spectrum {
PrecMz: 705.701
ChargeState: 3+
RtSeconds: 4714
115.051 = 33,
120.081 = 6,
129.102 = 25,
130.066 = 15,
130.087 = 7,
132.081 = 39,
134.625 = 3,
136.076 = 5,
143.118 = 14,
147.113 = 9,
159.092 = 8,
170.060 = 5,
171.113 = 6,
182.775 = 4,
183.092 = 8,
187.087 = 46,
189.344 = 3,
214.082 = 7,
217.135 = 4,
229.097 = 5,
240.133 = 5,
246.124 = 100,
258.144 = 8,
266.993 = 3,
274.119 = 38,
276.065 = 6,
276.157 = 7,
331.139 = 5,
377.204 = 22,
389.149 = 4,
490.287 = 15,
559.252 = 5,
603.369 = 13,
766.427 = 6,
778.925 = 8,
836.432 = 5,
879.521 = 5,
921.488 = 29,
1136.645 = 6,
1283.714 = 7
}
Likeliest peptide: SWGIDC[+57.0215]LFEKLYLLTEK, probability 99%
Mods: carbamidomethylation on C6; Formula: C99H151N21O28S; Matched intensity: 70%; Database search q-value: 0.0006; Organism: Homo sapiens; Neutral mass: 2114.081 Da; Stretches of unproven order: S1-W2, C6-L7, E9-K10
Annotation:
120.081	Imm-F
129.102	y1-H2O
130.066	y2-NH3(2+)
130.087	y1-NH3
136.076	Imm-Y
143.118	internal GI-CO
147.113	y1
159.092	Imm-W
171.113	internal GI
246.124	a2
258.144	y2-H2O
274.119	b2
276.065	internal DC[+57.0215]
276.157	y2
331.139	b3
377.204	y3
389.149	internal IDC[+57.0215]
490.287	y4
559.252	b5
603.369	y5
766.427	y6
778.925	y12(2+)
836.432	y13(2+)
879.521	y7
921.488	y15(2+)
1136.645	y9
1283.714	y10

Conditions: Source species: Homo sapiens. Sample conditions: run type: fraction series; material: kidney cortex biopsy, pooled; fraction: gel slice 18. The sample was digested using trypsin. MS instrument: Q Exactive HF.